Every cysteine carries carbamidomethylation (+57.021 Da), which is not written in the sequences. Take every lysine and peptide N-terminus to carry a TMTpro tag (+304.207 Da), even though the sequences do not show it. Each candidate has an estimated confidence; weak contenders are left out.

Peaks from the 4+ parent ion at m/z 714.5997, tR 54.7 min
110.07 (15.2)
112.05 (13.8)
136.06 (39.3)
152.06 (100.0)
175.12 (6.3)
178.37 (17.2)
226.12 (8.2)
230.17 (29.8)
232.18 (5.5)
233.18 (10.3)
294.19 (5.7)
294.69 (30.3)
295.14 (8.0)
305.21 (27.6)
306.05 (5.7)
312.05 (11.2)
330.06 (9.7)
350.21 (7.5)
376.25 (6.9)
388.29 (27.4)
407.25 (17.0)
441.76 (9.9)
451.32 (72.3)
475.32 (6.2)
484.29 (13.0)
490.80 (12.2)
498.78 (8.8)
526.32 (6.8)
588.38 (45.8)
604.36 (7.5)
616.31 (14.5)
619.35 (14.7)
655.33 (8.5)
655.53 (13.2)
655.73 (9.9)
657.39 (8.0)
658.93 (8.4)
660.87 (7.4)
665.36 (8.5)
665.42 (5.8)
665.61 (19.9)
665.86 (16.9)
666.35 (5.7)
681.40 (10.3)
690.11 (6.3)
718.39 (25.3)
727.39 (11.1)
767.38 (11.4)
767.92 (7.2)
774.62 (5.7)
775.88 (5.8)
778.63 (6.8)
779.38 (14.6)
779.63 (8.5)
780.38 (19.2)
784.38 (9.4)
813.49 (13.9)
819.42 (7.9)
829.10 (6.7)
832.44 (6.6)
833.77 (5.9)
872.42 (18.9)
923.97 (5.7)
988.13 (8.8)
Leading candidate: NKEAADT[Phospho]DVENS[Phospho]PQHK
Conf.: 0.99
Alternative assignments: -
Modifications: phosphorylation on T7 and phosphorylation on S12
Formula: C96[13C]21H192N26[15N]6O45P2
Error: -0.8 ppm
Intensity explained: 39%
Bond coverage: 7 of 15
From protein: PIN2/TERF1-interacting telomerase inhibitor 1 (Pinx1, Q9CZX5)
Observed mass: 2854.370 Da
Residues whose order the peaks leave open: N1-E3, A5-D6, T7-D8, V9-S12, P13-Q14
Labelled peaks:
| m/z | ion |
|---|---|
| 110.07 | imm(H) |
| 294.69 | y2^2 |
| 305.21 | whole tag |
| 350.21 | y3-17^2 |
| 407.25 | y4^2 |
| 441.76 | y5-98^2 |
| 451.32 | y1 |
| 490.80 | b3^2 |
| 498.78 | y6-98^2 |
| 526.32 | b4^2 |
| 588.38 | y2 |
| 619.35 | b6^2 |
| 660.87 | b7-98^2 |
| 690.11 | parent-98^4 |
| 718.39 | b8-98^2 |
| 767.38 | b8^2 |
| 767.92 | b9-98^2 |
| 813.49 | y4 |
| 832.44 | b10-98^2 |
| 872.42 | b10-18^2 |

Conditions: Sample species: Mus musculus. Recorded for this sample: material: pancreas tissue; extract: phosphopeptide enrichment (Fe-NTA). Enzymatic digestion was performed using trypsin. Fragmentation by HCD; spectra measured on Orbitrap Fusion Lumos.